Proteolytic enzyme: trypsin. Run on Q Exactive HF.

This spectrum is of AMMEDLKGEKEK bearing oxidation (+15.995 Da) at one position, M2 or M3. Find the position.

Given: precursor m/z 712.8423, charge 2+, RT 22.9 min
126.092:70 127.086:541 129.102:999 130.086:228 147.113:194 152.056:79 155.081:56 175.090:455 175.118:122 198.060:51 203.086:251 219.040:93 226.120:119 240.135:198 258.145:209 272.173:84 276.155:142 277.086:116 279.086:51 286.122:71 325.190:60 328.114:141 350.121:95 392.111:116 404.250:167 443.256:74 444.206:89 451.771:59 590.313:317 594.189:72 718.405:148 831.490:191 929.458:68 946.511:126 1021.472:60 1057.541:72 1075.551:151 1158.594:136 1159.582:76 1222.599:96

Result: site M3, AMM[Oxidation]EDLKGEKEK. What is seen for b2 at 203.086 and y10 at 1222.599 fits M3 and does not fit M2.

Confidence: 99%
Assignments: 147.113: y1 +K; 276.155: y2 +E; 404.250: y3 +K; 590.313: y5 +GE; 718.405: y6 +K; 831.490: y7 +L; 946.511: y8 +D; 1075.551: y9 +E; 1222.599: y10 +M[Oxidation]; 203.086: b2 +AM; 350.121: b3 +M[Oxidation]; 594.189: b5 +ED; 129.102: y1-H2O; 130.086: y1-NH3; 258.145: y2-H2O; 1057.541: y9-H2O; 1158.594: y10-CH4SO; 286.122: b3-CH4SO; 175.090: a2; 277.086: M[Oxidation]E internal; 392.111: M[Oxidation]ED internal; 444.206: GEKE internal